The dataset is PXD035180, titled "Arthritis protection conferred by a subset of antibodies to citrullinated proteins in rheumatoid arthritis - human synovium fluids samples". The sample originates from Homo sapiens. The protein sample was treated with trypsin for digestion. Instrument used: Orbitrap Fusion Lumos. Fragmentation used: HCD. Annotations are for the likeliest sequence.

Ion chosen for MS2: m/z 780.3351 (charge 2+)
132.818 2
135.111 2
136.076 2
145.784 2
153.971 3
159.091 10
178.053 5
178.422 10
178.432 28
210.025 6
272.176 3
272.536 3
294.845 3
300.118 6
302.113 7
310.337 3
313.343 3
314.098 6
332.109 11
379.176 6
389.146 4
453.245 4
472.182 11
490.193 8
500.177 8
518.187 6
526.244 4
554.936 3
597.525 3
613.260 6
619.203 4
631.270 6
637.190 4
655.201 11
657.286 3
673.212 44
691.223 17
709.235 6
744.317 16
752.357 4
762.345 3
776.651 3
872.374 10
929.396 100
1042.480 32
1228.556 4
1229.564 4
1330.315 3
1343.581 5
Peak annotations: 159.091 imm W, 302.113 DW internal, 314.098 b3-H2O, 332.109 b3, 379.176 y3, 389.146 SDW internal, 490.193 a4, 500.177 b4-H2O, 518.187 b4, 526.244 y4, 613.260 b5-H2O, 631.270 b5, 657.286 y5, 744.317 y6, 872.374 y7, 929.396 y8, 1042.480 y9, 1228.556 y10, 1229.564 y10 iso1, 1343.581 y11
Sequence: ESDWLGQSMFTCR, probability 99%
Elemental formula: C66H98N18O22S2 | Calculated mass: 1558.6544 Da | Precursor mass error: +0.8 ppm | Intensity explained: 56% | From protein: Immunoglobulin heavy constant mu (IGHM, P01871) | Protein positions: 186-198 | Species: Homo sapiens | Measured neutral mass: 1558.656 Da | Order not shown by the fragments: E1-S2, T11-R13